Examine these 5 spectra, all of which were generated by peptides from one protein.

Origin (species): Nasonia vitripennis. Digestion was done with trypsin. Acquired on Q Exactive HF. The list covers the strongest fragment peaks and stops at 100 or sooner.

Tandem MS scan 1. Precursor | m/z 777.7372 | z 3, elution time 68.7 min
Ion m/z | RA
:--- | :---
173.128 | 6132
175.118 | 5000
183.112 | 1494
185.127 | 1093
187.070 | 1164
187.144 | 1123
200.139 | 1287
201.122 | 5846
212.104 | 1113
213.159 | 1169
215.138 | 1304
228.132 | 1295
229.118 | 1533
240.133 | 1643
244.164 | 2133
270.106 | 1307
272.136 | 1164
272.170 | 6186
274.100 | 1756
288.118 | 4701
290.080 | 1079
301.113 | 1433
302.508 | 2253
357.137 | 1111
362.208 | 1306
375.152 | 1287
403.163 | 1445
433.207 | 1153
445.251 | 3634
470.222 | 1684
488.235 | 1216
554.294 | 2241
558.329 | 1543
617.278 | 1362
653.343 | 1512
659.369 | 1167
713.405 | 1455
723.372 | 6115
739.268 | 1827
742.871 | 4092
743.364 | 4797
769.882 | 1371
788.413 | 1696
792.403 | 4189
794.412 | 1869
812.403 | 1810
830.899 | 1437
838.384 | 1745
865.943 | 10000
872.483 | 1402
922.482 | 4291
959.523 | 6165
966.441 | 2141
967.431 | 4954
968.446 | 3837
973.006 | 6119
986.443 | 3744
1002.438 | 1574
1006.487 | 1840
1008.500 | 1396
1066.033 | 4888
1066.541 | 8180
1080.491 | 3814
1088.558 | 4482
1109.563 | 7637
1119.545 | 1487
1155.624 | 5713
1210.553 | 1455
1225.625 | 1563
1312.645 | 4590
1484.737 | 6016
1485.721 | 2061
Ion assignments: y1 +R = 175.12, y4 +GVN = 445.25, y5 +I = 558.33, y9 = 872.48, y10 +S = 959.52, y11 +E = 1088.56, y12 +H = 1225.63, y13 +S = 1312.65, y15 +TA = 1484.74, y15²⁺ = 742.87, y16²⁺ +V = 792.40, y17²⁺ +F = 865.94, y18²⁺ +I = 922.48, y19²⁺ +T = 973.01, y21²⁺ +GE = 1066.03, y22²⁺ +S = 1109.56, b2 +IS = 201.12, b5 +GET = 488.24, b17²⁺ = 830.90, y2-NH3 = 272.14, b2-H2O = 183.11, b3-H2O = 240.13, b5-H2O = 470.22, a2 = 173.13, internal-GE = 187.07, internal-TI-CO = 187.14, internal-TI = 215.14, internal-GGI = 228.13, internal-GET-H2O = 270.11, internal-SGE = 274.10, internal-GET = 288.12, internal-TIF = 362.21, internal-SGET = 375.15, y21²⁺ M+1 = 1066.54
Best hit: ISGETIFVTASHESSGGIIGVNR
Confidence: secure

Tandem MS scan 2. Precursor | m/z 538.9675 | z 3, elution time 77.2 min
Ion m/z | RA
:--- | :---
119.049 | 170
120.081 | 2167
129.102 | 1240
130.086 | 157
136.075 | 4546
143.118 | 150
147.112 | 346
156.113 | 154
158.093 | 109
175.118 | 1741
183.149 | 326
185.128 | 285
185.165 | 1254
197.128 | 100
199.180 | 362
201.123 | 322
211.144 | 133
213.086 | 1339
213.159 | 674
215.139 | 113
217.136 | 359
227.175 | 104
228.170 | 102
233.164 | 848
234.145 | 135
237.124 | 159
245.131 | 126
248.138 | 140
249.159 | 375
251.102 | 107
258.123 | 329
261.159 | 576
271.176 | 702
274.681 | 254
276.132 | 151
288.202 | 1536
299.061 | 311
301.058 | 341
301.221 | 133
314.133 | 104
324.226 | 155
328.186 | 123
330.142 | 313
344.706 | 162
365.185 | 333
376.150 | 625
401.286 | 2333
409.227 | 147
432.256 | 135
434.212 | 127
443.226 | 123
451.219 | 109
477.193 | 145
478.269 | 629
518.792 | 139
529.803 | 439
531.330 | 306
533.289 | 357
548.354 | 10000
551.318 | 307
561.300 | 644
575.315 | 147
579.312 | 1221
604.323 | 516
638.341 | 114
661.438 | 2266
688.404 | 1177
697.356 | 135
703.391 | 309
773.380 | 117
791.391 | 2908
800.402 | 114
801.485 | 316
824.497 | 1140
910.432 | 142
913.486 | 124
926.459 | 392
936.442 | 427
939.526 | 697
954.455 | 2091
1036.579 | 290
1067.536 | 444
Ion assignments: y1 +R = 175.12, y2 +L = 288.20, y3 +L = 401.29, y4 +F = 548.35, y4²⁺ = 274.68, y5 +I = 661.44, y6 +Y = 824.50, y7 +D = 939.53, y8 +P = 1036.58, y8²⁺ = 518.79, b2 +KV = 228.17, b4 +SY = 478.27, b5 +T = 579.31, b7 +PD = 791.39, b8 +Y = 954.46, b9 +I = 1067.54, y1-NH3 = 158.09, y2-NH3 = 271.18, y4-NH3 = 531.33, b2-NH3 = 211.14, b5-H2O = 561.30, b7-H2O = 773.38, b8-H2O = 936.44, a5 = 551.32, a8 = 926.46, precursor-NH3³⁺ = 533.29, internal-LL-CO = 199.18, internal-PD = 213.09, internal-LL = 227.18, internal-IF-CO = 233.16, internal-SY = 251.10, internal-IF = 261.16, internal-TPD = 314.13, internal-PDY = 376.15, internal-VSYT = 451.22, internal-YTPD = 477.19, imm(F) = 120.08, imm(Y) = 136.08
Best hit: KVSYTPDYIFLLR
Confidence: secure

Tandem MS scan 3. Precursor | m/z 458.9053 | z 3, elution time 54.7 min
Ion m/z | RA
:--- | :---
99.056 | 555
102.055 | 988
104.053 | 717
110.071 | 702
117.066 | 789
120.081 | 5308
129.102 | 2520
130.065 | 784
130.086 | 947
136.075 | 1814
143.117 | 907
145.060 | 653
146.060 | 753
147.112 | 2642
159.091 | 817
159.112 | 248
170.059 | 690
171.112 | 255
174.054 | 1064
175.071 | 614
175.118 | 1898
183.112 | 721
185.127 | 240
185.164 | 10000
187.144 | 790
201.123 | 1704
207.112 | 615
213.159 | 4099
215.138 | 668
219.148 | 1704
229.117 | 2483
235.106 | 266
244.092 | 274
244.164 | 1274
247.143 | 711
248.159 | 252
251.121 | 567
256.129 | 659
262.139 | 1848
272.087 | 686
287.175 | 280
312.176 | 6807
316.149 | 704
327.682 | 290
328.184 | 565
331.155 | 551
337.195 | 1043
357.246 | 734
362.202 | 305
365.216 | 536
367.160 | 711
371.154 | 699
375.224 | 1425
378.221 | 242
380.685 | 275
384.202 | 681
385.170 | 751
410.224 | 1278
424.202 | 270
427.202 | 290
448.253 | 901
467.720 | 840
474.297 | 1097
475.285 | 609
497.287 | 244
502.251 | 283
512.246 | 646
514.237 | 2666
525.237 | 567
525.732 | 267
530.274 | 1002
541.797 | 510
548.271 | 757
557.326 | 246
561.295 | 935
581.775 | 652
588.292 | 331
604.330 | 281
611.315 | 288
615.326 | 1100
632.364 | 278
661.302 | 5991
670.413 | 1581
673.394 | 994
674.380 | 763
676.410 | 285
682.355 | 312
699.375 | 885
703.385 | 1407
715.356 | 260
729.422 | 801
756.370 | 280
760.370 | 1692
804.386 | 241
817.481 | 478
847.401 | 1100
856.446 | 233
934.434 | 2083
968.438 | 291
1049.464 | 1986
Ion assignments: y1 +R = 175.12, y2 +H = 312.18, y3 +D = 427.20, y4 +S = 514.24, y5 +F = 661.30, y5²⁺ = 331.16, y6 +V = 760.37, y6²⁺ = 380.69, y7 +S = 847.40, y7²⁺ = 424.20, y8 +S = 934.43, y8²⁺ = 467.72, y9 +D = 1049.46, y9²⁺ = 525.24, y10²⁺ +L = 581.78, b2 +IV = 213.16, b6 = 615.33, a2 = 185.16, internal-SS = 175.07, internal-LD-CO = 201.12, internal-FS-CO = 207.11, internal-LD = 229.12, internal-FS = 235.11, internal-LDS = 316.15, internal-VLD = 328.18, imm(H) = 110.07, imm(F) = 120.08
Best hit: IVLDSSVFSDHR
Confidence: secure
Another precursor seems to contribute: VFLAEPLK (2+, m/z 458.78): y1 = 147.11, b2 = 247.14, y3 = 357.25, y5 = 557.33, y6 = 670.41, y7 = 817.48

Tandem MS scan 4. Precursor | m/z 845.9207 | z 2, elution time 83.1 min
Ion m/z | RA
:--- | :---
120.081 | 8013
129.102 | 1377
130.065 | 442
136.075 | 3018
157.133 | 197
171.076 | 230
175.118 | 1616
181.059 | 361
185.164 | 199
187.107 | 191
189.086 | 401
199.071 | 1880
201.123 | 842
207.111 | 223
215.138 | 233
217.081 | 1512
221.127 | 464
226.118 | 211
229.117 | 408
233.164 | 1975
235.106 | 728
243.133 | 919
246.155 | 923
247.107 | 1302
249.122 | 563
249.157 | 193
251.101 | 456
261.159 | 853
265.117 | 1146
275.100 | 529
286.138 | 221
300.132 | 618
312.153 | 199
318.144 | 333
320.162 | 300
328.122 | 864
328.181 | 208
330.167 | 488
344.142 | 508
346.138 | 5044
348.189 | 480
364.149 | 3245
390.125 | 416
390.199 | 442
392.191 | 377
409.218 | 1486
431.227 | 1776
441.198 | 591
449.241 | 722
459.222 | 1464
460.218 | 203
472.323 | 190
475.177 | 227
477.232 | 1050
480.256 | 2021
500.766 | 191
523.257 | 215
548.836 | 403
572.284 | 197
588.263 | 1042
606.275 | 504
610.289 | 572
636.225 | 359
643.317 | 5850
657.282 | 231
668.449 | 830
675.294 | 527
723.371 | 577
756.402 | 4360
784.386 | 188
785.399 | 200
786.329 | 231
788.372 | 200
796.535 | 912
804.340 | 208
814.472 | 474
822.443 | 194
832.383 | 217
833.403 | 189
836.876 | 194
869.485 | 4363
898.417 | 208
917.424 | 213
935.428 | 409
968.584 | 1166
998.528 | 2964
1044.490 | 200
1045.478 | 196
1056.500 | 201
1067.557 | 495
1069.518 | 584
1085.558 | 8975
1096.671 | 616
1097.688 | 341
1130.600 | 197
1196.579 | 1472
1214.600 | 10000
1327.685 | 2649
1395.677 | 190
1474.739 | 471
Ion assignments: y1 +R = 175.12, y2 +A = 246.16, y3 +Y = 409.22, y4 +A = 480.26, y5 +Y = 643.32, y6 +I = 756.40, y7 +L = 869.49, y8 +E = 998.53, y9 +S = 1085.56, y10 +E = 1214.60, y11 +I = 1327.69, b2 +ES = 217.08, b3 +F = 364.15, b4 +I = 477.23, b5 +E = 606.28, b8 +SEL = 935.43, y3-NH3 = 392.19, y9-H2O = 1067.56, b2-H2O = 199.07, b3-H2O = 346.14, b4-H2O = 459.22, b5-H2O = 588.26, b6-H2O = 675.29, b7-H2O = 804.34, b8-H2O = 917.42, a2 = 189.09, a4 = 449.24, internal-SF-CO = 207.11, internal-IE-CO = 215.14, internal-FI-CO = 233.16, internal-SF = 235.11, internal-IE = 243.13, internal-FI = 261.16, internal-IES-H2O = 312.15, internal-IES = 330.17, internal-SFI = 348.19, internal-FIE = 390.20, imm(F) = 120.08, imm(Y) = 136.08
Best hit: ESFIESELIYAYAR
Confidence: secure

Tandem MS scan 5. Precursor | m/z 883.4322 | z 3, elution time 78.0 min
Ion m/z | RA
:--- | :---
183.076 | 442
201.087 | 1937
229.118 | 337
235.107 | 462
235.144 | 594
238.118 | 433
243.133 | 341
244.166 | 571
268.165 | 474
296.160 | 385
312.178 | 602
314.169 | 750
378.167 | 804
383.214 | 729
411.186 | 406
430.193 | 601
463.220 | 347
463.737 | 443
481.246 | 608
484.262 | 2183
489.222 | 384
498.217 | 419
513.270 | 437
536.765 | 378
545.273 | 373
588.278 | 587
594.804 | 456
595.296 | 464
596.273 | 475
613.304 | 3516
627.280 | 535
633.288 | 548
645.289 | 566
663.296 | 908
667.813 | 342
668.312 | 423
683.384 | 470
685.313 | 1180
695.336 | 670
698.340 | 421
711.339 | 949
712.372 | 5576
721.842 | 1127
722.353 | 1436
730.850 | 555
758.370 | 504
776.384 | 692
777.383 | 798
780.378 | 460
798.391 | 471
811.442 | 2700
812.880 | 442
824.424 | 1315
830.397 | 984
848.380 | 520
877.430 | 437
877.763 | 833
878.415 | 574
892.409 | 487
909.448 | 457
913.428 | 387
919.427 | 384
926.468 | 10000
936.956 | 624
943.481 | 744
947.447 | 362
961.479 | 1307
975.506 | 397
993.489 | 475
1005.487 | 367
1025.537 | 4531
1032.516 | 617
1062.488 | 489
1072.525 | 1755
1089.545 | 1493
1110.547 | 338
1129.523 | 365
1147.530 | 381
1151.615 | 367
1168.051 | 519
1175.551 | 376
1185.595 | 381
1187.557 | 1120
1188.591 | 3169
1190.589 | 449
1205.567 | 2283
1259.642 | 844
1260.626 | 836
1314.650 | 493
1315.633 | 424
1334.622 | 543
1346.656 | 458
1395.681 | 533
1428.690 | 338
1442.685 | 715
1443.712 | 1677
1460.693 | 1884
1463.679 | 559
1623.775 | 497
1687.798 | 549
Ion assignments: y2 +HR = 312.18, y3 +A = 383.21, y4 +T = 484.26, y5 +E = 613.30, y6 +V = 712.37, y7 +V = 811.44, y8 +D = 926.47, y8²⁺ = 463.74, y9 +V = 1025.54, y9²⁺ = 513.27, y10 +Y = 1188.59, y10²⁺ = 594.80, y11 +A = 1259.64, y12 +S = 1346.66, y13 +P = 1443.71, y13²⁺ = 722.35, y17²⁺ = 936.96, y18²⁺ +I = 993.49, y20²⁺ +SF = 1110.55, y21²⁺ +D = 1168.05, b2 +EA = 201.09, b3 +I = 314.17, b6 +DSF = 663.30, b7 +I = 776.38, b9 +KA = 975.51, b11 +DD = 1205.57, b13²⁺ +PS = 695.34, b14 +A = 1460.69, b14²⁺ = 730.85, b17²⁺ +YVD = 919.43, y5-H2O = 595.30, y5-NH3 = 596.27, y8-NH3 = 909.45, b2-H2O = 183.08, b3-H2O = 296.16, b4-H2O = 411.19, b5-H2O = 498.22, b6-H2O = 645.29, b7-H2O = 758.37, b10-H2O = 1072.53, b10-H2O²⁺ = 536.77, b11-H2O = 1187.56, b14-H2O = 1442.69, b14-H2O²⁺ = 721.84, precursor-H2O³⁺ = 877.43, precursor-NH3³⁺ = 877.76, internal-ID = 229.12, internal-SF = 235.11, internal-YVD = 378.17, internal-KADD = 430.19, internal-IDSF = 463.22, internal-PSAYVD = 633.29
Best hit: EAIDSFIKADDPSAYVDVVETAHR
Confidence: secure

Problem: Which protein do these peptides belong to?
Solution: Clathrin heavy chain (100114717, A0A7M7LK07).